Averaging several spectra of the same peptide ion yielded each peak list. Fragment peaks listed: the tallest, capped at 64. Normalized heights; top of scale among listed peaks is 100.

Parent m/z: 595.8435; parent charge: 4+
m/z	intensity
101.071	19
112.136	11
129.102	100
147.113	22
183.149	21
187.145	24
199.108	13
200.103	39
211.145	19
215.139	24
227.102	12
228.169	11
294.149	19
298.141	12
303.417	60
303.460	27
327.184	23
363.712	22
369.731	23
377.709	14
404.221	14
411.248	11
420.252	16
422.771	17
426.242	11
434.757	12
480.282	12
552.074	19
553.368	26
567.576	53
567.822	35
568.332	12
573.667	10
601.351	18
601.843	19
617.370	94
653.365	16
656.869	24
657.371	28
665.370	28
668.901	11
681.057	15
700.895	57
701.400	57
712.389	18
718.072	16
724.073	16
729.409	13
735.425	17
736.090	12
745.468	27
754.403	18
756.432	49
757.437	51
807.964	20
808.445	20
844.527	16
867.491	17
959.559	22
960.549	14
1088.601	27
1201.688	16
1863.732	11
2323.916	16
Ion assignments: 101.07 -> immonium Q, 129.10 -> y(1)-H2O, 147.11 -> y(1), 183.15 -> a(2), 187.15 -> TI-CO internal, 199.11 -> PE-CO internal, 200.10 -> AQ internal, 211.15 -> b(2), 215.14 -> TI internal, 227.10 -> PE internal, 228.17 -> VK internal, 294.15 -> y(2), 298.14 -> PEA internal, 422.77 -> y(7)++, 426.24 -> PEAK internal, 480.28 -> y(8)++, 553.37 -> y(5)-CH4SO, 567.58 -> y(20)++++, 567.82 -> y(20)++++ M+1, 601.35 -> y(10)++, 601.84 -> y(10)++ M+1, 617.37 -> y(5), 653.37 -> PEAKQV internal, 656.87 -> y(11)-NH3++, 657.37 -> y(17)+++, 665.37 -> y(11)++, 668.90 -> y(12)-CH4SO++, 681.06 -> y(18)+++, 700.90 -> y(12)++, 701.40 -> y(12)++ M+1, 724.07 -> y(19)+++, 745.47 -> y(6), 756.43 -> y(20)+++, 757.44 -> y(13)++, 807.96 -> y(14)++, 844.53 -> y(7), 867.49 -> b(8), 959.56 -> y(8), 960.55 -> y(8) M+1, 1088.60 -> y(9), 1201.69 -> y(10)
Leading candidate: LPEAKQVTIAQLEN(deam)VKPLLM(ox)K (0.99)
Mods: deamidation on N14 and oxidation on M20; Formula: C107H186N26O32S; Calculated monoisotopic mass: 2379.3447 Da; Intensity explained: 73%; Cleavages seen: 16 of 20

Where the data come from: This one is from Escherichia coli. MS/MS fragmentation: HCD.